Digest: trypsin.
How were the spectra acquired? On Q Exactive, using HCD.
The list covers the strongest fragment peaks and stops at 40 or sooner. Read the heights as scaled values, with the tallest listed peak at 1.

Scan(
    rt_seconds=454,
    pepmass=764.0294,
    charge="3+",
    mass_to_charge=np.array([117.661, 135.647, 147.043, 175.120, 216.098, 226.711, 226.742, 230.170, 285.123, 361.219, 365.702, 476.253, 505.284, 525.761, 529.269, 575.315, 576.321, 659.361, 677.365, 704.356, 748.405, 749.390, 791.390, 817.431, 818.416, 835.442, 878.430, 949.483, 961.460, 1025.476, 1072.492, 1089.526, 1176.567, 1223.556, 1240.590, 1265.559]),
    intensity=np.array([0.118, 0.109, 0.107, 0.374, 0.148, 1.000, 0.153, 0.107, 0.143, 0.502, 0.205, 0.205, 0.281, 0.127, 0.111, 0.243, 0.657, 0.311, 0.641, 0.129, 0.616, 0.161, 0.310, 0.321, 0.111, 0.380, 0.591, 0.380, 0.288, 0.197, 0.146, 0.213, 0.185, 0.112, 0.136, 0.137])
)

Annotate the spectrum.
175.120 (y1) | 216.098 (internal NT) | 230.170 (tag ion) | 361.219 (y3) | 476.253 (y4) | 505.284 (b3) | 575.315 (y5) | 576.321 (b4) | 659.361 (b5-H2O) | 677.365 (b5) | 704.356 (y6) | 748.405 (b6) | 791.390 (y7) | 817.431 (b7-H2O) | 835.442 (b7) | 878.430 (y8) | 949.483 (b8) | 961.460 (y9-CH4SO) | 1025.476 (y9) | 1089.526 (y10-CH4SO) | 1176.567 (y11-CH4SO) | 1223.556 (y11-NH3)

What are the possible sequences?
- [TMT6plex]-SSTATASNTSQM[Oxidation]SSEVDSVR, fairly high

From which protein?
Protein ESSENTIAL FOR POTEXVIRUS ACCUMULATION 1 (EXA1, Q9FMM3), residues 1165 to 1184; the same sequence is also encoded elsewhere (other genes: 4).

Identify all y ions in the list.
y1, y3, y4, y5, y6, y7, y8 and y9.